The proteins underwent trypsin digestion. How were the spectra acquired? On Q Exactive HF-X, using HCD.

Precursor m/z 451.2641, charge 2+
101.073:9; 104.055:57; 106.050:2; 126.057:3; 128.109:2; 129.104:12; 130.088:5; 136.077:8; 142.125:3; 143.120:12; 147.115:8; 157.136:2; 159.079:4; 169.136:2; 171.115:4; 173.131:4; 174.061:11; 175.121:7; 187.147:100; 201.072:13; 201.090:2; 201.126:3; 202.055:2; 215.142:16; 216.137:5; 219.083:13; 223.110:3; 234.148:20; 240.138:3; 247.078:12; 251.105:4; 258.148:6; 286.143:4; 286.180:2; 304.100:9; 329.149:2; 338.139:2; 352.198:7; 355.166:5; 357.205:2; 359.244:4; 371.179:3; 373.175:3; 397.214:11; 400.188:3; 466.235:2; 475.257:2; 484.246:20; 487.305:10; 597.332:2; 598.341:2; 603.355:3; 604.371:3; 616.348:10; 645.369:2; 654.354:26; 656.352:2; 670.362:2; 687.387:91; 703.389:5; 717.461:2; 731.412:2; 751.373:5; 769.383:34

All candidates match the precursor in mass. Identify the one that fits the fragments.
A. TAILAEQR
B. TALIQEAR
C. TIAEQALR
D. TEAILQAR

Answer: C (TIAEQALR).

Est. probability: 0.99
Ions assigned: 101.073 [imm. Q], 175.121 [y1], 187.147 [a2], 201.090 [internal-AE], 215.142 [b2], 286.180 [b3], 329.149 [internal-AEQ], 359.244 [y3], 397.214 [b4-H2O], 400.188 [internal-AEQA], 487.305 [y4], 598.341 [y5-H2O], 616.348 [y5], 670.362 [y6-NH3], 687.387 [y6]